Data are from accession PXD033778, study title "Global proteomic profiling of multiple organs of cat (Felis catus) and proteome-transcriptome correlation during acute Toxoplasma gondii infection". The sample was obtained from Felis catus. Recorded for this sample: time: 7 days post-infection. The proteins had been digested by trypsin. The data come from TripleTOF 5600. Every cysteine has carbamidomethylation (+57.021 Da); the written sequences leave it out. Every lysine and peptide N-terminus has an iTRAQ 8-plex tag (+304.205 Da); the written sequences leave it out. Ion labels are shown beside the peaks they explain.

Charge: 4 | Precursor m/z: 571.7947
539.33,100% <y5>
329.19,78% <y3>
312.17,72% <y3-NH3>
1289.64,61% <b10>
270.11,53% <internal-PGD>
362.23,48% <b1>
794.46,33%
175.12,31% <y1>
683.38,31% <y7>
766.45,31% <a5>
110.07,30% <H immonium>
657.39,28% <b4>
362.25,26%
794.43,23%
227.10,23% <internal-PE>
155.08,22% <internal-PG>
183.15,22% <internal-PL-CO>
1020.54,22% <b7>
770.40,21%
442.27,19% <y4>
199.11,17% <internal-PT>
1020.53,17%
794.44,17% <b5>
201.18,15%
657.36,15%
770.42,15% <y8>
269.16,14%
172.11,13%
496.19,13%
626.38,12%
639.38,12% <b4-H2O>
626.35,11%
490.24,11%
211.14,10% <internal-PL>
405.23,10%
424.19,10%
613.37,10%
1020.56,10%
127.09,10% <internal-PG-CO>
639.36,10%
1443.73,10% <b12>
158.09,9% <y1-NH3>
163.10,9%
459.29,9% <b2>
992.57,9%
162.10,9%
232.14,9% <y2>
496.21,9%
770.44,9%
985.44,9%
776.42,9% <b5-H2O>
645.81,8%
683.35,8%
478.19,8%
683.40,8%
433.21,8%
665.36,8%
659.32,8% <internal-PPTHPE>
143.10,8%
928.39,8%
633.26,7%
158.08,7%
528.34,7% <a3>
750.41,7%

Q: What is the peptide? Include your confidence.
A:
#1 GPPTHPEPGDPGASGSPLPGR (prob. 99%)

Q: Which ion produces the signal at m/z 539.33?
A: The annotation at m/z 539.33 is y5, which stands for the last 5 residues (PLPGR), charge 1+.

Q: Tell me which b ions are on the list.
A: b1, b2, b4, b5, b7, b10 and b12.

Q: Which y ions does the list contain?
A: y1, y2, y3, y4, y5, y7 and y8.